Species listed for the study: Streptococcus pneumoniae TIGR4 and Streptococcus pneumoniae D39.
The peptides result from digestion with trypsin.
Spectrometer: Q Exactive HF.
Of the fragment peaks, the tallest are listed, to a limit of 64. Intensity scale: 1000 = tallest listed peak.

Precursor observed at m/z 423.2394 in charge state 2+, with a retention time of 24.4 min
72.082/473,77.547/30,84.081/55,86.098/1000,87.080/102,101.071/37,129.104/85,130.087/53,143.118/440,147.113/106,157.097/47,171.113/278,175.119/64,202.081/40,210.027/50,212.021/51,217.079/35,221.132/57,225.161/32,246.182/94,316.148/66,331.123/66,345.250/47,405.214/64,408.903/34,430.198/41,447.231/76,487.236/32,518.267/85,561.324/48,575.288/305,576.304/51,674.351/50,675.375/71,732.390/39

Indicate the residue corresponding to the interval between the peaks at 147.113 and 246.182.
The interval measures 99.069 and matches valine (V), residue mass 99.068.

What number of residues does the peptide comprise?
The peptide is 8 residues long.

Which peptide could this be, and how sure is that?
1. LGNSEVVK - almost certain, 99%

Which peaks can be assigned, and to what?
72.082 is imm. V; 84.081 is imm. K-17; 86.098 is imm. L/I; 129.104 is y1-18; 130.087 is y1-17; 143.118 is a2; 147.113 is y1; 171.113 is b2; 202.081 is internal-NS; 246.182 is y2; 316.148 is internal-SEV; 331.123 is internal-NSE; 345.250 is y3; 561.324 is y5; 732.390 is y7

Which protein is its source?
DNA gyrase subunit B (gyrB, P0A4L9, Streptococcus pneumoniae), residues 349 to 356.

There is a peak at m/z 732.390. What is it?
The m/z 732.390 peak is y7, meaning the last 7 residues (GNSEVVK), charge 1+.

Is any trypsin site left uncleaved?
No.

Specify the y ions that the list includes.
y1, y2, y3, y5 and y7.